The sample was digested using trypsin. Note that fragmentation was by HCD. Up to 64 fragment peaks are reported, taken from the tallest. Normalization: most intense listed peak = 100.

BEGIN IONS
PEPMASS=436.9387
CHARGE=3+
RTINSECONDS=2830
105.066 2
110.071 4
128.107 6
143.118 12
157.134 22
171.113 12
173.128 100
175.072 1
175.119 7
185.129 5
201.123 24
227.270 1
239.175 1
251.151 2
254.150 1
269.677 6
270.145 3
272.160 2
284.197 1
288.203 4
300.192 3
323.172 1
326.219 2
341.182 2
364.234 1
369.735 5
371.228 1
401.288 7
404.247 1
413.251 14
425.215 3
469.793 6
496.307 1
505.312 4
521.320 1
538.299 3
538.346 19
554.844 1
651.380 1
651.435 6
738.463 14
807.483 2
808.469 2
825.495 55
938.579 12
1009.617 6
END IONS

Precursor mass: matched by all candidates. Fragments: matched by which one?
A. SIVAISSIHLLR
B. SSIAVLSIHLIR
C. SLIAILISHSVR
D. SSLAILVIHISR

SIVAISSIHLLR, choice A. The matched b and y ions number 19 for A, 10 for B, 3 for C and 2 for D.

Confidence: near certain, 99%
Labelled peaks: 175.119 [y1] | 288.203 [y2] | 401.288 [y3] | 538.346 [y4] | 269.677 [y4^2] | 651.435 [y5] | 326.219 [y5^2] | 738.463 [y6] | 369.735 [y6^2] | 825.495 [y7] | 413.251 [y7^2] | 938.579 [y8] | 469.793 [y8^2] | 1009.617 [y9] | 505.312 [y9^2] | 554.844 [y10^2] | 201.123 [b2] | 300.192 [b3] | 371.228 [b4] | 521.320 [y4-17] | 807.483 [y7-18] | 808.469 [y7-17] | 404.247 [y7-18^2] | 496.307 [y9-18^2] | 173.128 [a2] | 143.118 [int. VA-28] | 157.134 [int. AI-28] | 171.113 [int. VA] | 175.072 [int. SS] | 185.129 [int. AI] | 251.151 [int. IH] | 254.150 [int. AIS-18] | 272.160 [int. AIS] | 284.197 [int. IVA] | 364.234 [int. IHL] | 425.215 [int. SSIH] | 110.071 [imm(H)]